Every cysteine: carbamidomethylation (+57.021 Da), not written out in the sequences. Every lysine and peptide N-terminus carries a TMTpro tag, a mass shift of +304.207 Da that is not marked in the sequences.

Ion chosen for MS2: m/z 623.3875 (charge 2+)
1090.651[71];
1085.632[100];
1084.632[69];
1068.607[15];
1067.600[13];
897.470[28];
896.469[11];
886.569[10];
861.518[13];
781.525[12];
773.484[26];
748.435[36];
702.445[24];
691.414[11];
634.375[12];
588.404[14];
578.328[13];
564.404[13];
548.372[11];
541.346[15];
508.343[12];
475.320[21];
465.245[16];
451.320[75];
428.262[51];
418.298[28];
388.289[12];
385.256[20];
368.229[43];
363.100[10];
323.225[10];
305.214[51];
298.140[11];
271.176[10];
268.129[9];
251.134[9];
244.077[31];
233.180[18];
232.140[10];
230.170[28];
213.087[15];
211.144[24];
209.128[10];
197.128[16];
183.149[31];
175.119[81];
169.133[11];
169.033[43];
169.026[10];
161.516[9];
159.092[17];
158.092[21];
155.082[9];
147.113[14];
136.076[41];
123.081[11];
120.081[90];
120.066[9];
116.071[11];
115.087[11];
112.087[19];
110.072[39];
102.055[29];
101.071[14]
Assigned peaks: y1 +R (175.119), y3 +PL (385.256), y7 (781.525), b1 +C (465.245), b2 +L (578.328), b3 +L (691.414), b4 +G (748.435), b5 +L (861.518), y1-NH3 (158.092), y2-NH3 (271.176), y3-NH3 (368.229), Imm-R-NH3 (112.087), cleaved tag (305.214)
Hits:
* CLLGLPLR (prob. 99%)
PTMs: only the fixed ones; Formula: C50[13C]7H101N13[15N]2O13S; Precursor mass error: +0.4 ppm; Intensity explained: 22%; Bond coverage: 6 of 7; Source protein: RNA 3'-terminal phosphate cyclase (RTCA, O00442); Position in protein: 28-35; Taxon: Homo sapiens; Precursor neutral mass: 1244.760 Da; Peptide ends: one end was not made by the enzyme

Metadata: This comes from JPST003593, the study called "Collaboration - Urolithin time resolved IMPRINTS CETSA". The sample originates from Homo sapiens. Experimental condition: strain: HEK293; material: cells; fraction: 2. Digested with trypsin. Mass spectrometer Q Exactive, fragmentation HCD.